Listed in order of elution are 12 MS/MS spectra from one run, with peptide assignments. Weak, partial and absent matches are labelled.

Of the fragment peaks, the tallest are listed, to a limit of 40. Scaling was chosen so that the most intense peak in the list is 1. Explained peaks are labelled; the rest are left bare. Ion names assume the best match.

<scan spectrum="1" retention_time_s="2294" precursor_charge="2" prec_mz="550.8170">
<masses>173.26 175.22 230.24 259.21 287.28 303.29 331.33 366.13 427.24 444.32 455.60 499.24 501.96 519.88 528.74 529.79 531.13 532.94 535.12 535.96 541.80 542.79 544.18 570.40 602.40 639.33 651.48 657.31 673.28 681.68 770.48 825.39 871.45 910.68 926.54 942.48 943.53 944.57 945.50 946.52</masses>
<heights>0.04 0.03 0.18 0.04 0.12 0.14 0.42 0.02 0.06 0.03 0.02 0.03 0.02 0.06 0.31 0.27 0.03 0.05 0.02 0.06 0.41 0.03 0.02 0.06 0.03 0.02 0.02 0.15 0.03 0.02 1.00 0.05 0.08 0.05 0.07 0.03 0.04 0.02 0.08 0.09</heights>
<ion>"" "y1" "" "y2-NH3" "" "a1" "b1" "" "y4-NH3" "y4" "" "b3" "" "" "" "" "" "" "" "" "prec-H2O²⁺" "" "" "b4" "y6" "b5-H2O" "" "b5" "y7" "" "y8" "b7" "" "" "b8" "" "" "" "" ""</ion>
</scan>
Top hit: [TMT6plex]-TPAASPATR
P(correct): 99%
Observed mass: 1099.619 Da

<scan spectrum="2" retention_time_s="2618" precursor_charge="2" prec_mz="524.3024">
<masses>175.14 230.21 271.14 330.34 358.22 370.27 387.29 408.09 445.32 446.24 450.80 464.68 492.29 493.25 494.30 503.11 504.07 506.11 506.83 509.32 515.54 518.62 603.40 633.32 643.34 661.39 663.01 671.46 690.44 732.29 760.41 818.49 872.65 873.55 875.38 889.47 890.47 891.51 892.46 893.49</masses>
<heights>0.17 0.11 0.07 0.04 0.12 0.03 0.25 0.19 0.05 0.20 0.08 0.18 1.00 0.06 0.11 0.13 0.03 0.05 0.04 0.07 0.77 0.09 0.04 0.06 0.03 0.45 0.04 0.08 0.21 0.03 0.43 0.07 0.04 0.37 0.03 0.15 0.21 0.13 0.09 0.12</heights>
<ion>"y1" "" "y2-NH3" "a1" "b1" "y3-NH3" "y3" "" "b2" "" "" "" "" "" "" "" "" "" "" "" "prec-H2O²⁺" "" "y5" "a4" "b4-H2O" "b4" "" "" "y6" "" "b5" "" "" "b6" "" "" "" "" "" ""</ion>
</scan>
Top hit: [TMT6plex]-QSSEVLR
P(correct): 80%
Runners-up: anything else 20%
Observed mass: 1046.590 Da

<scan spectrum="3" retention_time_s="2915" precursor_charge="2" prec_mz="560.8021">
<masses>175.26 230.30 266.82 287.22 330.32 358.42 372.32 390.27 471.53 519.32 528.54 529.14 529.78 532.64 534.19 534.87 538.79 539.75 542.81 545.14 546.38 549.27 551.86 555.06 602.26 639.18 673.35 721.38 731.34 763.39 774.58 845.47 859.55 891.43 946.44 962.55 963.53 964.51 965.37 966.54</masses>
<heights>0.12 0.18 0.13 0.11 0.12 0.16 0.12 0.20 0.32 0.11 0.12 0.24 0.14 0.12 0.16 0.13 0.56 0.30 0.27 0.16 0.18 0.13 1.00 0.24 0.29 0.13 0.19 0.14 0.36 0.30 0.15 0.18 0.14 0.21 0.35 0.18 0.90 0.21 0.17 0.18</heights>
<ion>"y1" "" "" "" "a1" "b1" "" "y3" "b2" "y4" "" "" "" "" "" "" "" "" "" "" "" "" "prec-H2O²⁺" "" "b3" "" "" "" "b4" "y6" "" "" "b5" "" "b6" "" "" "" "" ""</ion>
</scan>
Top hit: [TMT6plex]-QLMEQSR
P(correct): 85%
Runners-up: anything else 15%
Observed mass: 1119.590 Da

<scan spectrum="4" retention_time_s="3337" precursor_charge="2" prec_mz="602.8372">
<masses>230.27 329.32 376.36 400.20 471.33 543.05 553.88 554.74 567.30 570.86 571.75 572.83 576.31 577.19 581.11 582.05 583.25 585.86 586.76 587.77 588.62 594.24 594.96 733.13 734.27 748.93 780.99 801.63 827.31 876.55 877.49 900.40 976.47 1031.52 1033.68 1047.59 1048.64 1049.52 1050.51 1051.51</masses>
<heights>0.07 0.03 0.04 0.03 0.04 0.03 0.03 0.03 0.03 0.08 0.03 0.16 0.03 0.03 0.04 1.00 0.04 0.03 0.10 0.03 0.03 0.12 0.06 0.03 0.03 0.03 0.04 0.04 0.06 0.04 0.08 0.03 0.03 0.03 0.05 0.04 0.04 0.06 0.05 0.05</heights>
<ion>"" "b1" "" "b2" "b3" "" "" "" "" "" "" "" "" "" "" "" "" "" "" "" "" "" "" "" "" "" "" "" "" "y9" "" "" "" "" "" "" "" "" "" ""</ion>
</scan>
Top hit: [TMT6plex]-VAAANGSVMR
P(correct): 25%
Runners-up: anything else 75%
Observed mass: 1203.660 Da

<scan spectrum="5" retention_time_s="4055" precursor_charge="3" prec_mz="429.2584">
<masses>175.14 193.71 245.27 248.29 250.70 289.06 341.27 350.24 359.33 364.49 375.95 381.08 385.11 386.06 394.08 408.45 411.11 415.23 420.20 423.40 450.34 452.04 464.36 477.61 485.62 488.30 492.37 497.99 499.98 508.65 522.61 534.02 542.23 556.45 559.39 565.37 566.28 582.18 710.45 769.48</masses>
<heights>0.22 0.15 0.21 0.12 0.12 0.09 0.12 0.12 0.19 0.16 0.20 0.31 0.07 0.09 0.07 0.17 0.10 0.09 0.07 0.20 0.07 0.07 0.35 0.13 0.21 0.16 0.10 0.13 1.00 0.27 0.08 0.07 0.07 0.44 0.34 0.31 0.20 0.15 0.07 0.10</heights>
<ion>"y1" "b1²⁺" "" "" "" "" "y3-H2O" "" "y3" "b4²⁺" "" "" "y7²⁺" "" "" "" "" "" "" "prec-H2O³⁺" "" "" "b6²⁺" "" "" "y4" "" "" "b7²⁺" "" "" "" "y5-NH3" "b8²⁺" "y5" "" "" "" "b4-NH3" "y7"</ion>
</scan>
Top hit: [TMT6plex]-RMPLAEAIR
P(correct): 95%
Observed mass: 1284.753 Da

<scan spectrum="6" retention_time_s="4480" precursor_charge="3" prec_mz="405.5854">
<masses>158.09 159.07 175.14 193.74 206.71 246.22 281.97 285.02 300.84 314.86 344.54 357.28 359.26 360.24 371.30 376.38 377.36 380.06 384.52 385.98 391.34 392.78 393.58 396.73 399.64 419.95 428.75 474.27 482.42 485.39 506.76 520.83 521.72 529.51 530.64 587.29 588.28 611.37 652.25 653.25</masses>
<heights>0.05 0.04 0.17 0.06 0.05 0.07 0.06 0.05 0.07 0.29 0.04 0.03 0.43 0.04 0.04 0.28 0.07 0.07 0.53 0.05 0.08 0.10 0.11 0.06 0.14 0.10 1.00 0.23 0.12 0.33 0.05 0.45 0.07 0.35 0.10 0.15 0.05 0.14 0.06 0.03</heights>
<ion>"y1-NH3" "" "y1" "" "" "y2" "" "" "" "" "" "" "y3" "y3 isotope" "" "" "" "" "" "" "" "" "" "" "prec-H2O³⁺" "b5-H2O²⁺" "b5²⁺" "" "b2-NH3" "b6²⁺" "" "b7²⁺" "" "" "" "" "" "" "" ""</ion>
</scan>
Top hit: [TMT6plex]-IRDELLAR
P(correct): 50%
Runners-up: anything else 50%
Observed mass: 1213.734 Da

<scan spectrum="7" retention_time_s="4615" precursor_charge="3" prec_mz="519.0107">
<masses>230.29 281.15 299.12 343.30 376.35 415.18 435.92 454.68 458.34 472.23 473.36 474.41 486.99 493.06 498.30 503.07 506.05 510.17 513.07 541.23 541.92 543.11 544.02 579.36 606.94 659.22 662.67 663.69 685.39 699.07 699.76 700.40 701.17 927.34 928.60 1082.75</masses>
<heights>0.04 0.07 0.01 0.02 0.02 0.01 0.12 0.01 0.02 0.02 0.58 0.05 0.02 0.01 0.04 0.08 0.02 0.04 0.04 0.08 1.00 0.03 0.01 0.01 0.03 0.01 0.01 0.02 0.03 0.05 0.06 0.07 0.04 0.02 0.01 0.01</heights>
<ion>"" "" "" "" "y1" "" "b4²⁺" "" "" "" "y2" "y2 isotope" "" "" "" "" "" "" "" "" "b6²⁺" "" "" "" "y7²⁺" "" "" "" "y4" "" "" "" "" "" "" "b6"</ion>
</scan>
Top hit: [TMT6plex]-LGLK[TMT6plex]PDPK[TMT6plex]
P(correct): 80%
Runners-up: anything else 20%
Observed mass: 1554.010 Da

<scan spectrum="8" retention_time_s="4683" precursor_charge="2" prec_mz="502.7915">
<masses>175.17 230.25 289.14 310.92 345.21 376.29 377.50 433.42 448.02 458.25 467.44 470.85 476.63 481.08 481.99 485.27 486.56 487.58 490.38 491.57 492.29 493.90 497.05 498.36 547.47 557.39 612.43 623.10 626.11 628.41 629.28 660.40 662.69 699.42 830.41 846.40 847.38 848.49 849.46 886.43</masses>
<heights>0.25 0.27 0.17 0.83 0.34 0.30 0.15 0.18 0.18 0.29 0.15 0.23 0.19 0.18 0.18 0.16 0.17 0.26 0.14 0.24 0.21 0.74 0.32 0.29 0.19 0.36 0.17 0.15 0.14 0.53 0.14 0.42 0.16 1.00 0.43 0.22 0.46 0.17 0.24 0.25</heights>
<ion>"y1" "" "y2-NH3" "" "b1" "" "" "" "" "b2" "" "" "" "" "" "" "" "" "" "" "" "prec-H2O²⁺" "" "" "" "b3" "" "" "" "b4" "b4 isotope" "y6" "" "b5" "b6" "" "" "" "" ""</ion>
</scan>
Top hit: [TMT6plex]-DLVAAMR
P(correct): 80%
Runners-up: [TMT6plex]-DIVAAMR 15%
Observed mass: 1003.568 Da

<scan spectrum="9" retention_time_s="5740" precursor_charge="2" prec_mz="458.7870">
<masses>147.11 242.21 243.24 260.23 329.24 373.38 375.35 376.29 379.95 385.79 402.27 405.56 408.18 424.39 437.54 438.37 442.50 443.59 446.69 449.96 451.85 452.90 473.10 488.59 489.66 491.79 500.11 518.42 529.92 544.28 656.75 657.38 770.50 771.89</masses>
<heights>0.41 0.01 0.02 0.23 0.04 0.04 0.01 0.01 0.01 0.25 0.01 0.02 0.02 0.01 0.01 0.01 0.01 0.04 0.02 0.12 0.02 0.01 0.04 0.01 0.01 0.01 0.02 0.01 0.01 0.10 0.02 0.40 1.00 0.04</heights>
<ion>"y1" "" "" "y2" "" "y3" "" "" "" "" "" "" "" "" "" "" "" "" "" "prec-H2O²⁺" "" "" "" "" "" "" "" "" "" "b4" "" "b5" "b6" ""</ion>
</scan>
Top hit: [TMT6plex]-TAAALLQ
P(correct): 65%
Runners-up: [TMT6plex]-TAAALIQ 20%; anything else 15%
Observed mass: 915.559 Da

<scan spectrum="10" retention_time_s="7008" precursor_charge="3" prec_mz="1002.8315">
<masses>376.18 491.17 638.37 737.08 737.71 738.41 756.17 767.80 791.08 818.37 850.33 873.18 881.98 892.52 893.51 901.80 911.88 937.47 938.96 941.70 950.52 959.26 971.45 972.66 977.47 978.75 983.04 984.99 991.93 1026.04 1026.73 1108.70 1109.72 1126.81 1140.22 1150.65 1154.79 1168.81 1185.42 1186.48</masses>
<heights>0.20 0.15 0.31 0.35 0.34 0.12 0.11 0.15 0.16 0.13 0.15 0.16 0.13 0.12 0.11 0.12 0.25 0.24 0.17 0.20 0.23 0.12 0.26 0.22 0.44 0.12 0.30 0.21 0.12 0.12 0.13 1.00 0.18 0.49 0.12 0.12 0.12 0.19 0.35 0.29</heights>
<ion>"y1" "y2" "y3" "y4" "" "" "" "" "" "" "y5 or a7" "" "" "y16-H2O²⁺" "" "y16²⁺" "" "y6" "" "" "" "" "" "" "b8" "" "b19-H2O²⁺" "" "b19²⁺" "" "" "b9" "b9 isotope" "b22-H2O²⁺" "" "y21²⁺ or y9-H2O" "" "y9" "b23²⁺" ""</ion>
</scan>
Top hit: [TMT6plex]-GYDAAGNVMPSESGATTGSSSIVFDK[TMT6plex]
P(correct): 90%
Observed mass: 3005.473 Da

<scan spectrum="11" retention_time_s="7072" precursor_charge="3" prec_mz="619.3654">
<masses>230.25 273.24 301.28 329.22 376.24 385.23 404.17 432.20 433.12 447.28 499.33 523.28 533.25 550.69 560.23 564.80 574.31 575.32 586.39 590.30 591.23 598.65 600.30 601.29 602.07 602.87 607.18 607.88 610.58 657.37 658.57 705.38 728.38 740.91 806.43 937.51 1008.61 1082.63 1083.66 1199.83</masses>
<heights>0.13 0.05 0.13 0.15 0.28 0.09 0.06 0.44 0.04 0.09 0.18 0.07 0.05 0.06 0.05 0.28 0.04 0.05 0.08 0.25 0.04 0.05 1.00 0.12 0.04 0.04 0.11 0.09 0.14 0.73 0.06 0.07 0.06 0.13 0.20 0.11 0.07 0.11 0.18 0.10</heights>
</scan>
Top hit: unassigned
Observed mass: 1855.074 Da

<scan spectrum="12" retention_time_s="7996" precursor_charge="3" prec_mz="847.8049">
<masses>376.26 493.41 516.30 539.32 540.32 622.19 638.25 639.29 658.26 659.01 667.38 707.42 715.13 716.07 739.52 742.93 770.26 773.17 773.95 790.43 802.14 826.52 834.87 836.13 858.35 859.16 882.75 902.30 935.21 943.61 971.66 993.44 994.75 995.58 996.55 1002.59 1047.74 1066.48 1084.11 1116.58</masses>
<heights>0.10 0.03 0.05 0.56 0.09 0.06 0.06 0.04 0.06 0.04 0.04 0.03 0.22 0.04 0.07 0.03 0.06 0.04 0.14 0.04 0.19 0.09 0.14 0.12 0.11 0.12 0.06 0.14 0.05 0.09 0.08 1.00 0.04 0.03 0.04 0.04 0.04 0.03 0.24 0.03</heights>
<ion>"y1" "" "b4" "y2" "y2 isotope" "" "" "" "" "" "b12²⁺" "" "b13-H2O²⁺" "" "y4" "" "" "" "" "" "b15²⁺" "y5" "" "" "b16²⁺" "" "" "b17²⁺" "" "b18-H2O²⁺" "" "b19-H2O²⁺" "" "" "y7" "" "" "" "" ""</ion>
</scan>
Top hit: [TMT6plex]-GGATPGEAAQYTLVGLSTVYK[TMT6plex]
P(correct): 90%
Observed mass: 2540.393 Da

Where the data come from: This sample is of Paratrimastix pyriformis origin. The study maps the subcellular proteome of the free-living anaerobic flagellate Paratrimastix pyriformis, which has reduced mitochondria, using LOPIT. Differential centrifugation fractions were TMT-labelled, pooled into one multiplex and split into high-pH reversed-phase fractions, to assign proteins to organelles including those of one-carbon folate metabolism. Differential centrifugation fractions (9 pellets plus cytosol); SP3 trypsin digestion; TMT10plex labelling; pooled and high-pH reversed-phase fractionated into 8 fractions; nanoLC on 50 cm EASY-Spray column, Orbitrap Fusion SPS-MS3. The sample: material: cells; tmt channels: differential centrifugation subcellular fractions (LOPIT). Protease used: trypsin. The instrument was Orbitrap Fusion, and the fragmentation method was CID. Fragment masses are of low resolution, good to about 0.5 m/z.